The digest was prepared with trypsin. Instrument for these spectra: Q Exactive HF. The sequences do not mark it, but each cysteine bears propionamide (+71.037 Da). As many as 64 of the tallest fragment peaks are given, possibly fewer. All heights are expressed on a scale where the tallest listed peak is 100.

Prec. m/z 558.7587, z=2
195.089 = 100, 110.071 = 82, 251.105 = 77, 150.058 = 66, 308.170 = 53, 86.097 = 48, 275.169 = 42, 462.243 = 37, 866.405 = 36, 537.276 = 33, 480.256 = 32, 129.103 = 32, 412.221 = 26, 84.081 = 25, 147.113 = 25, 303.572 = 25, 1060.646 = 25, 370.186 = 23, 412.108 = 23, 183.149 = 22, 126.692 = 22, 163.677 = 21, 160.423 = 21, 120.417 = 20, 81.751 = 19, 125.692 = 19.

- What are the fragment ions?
  b2 (195.09); Imm-H (110.07); y2 (251.11); y1 (150.06); b3 (308.17); Imm-L/I (86.10); b5-H2O (462.24); b9 (866.41); b6 (537.28); b5 (480.26)

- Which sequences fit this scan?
  GHITAGSNQTM
Estimated confidence: almost certain, 99%

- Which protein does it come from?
  Prostaglandin reductase 2 (PTGR2, Q32L99), residues 148 to 158 (not unique: other genes encoding it, 1).

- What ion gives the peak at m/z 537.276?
  You are looking at b6 at m/z 537.276, which corresponds to the first 6 residues (GHITAG), charge 1+.